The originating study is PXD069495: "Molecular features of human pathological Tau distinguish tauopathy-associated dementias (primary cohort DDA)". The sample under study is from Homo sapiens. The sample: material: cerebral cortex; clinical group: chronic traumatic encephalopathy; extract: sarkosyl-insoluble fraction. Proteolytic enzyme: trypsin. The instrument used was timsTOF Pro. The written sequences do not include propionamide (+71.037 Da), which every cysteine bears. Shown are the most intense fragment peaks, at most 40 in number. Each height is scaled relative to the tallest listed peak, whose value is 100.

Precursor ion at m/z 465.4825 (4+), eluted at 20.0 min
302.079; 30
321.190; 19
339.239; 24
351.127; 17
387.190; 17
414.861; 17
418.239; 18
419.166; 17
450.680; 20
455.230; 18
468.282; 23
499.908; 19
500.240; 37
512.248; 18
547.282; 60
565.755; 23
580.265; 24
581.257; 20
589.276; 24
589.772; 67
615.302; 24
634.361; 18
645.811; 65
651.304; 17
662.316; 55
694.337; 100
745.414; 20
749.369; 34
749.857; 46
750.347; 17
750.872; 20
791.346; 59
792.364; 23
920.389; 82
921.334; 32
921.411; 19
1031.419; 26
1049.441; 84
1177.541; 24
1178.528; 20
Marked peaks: 339.239 [PLK internal]; 387.190 [KEE internal]; 418.239 [y3]; 468.282 [PLKE internal]; 547.282 [y4]; 580.265 [y9-H2O²⁺]; 589.276 [y9²⁺]; 645.811 [y10²⁺]; 662.316 [y5]; 694.337 [y11²⁺]; 749.369 [y12-H2O²⁺]; 749.857 [y12-NH3²⁺]; 791.346 [y6]; 920.389 [y7]; 1031.419 [y8-H2O]; 1049.441 [y8]; 1177.541 [y9]
Assignment: ITEQPLKEEEDEDRK (prob. 0.99)
Monoisotopic mass: 1857.8956 Da
Precursor mass error: +2.8 ppm
Explained intensity: 59%
Cleavages seen: 9 of 14
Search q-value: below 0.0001
Protein match: Ermin (ERMN, Q8TAM6)
Stretches of unproven order: I1-Q4, D13-K15